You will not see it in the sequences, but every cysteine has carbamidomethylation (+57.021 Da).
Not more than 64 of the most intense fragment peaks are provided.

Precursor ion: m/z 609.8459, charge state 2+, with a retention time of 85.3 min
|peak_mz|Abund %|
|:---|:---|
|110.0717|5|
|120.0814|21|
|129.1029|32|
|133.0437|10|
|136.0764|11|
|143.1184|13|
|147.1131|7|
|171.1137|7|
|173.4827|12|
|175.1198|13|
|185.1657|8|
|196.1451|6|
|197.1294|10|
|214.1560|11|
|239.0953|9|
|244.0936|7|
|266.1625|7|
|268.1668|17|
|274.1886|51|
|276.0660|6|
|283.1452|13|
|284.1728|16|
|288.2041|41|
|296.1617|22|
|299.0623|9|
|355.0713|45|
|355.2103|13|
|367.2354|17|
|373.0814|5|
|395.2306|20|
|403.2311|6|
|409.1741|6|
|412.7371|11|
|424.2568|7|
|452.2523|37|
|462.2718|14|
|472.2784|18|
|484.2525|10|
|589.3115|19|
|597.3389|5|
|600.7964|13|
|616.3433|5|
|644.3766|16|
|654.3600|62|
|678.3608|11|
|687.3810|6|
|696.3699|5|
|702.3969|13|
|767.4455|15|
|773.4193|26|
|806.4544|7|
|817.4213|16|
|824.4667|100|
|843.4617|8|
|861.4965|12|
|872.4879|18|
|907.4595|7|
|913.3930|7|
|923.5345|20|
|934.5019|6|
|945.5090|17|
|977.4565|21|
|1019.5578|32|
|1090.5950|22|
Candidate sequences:
  KAFVEALADVR - 99%
Modified residues: none; Theoretical neutral mass: 1217.6768 Da; Precursor mass error: +0.3 ppm; Matched intensity: 20%; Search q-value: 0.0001; Protein: L-glutamate gamma-semialdehyde dehydrogenase (putA, Q725V6); Location: 495-505; Species: Nitratidesulfovibrio vulgaris; Stretches of unproven order: A6-D9
Assigned peaks: imm F = 120.0814; y1 = 175.1198; y2 = 274.1886; y6 = 644.3766; y7 = 773.4193; y8 = 872.4879; b9 = 945.5090; y9 = 1019.5578; y10 = 1090.5950

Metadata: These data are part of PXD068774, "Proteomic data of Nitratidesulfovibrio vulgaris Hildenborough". The analysed material came from Nitratidesulfovibrio vulgaris str. Hildenborough. Cell pellets freeze-thaw lysed, deoxycholate, DTT/IAA, in-solution trypsin digestion, BSA spike, C18 ziptip desalting; nanoLC C18 120-min gradient, Orbitrap Fusion positive mode, CID MS2 in ion trap, label-free. Enzyme: trypsin. Instrument: Orbitrap Fusion, HCD.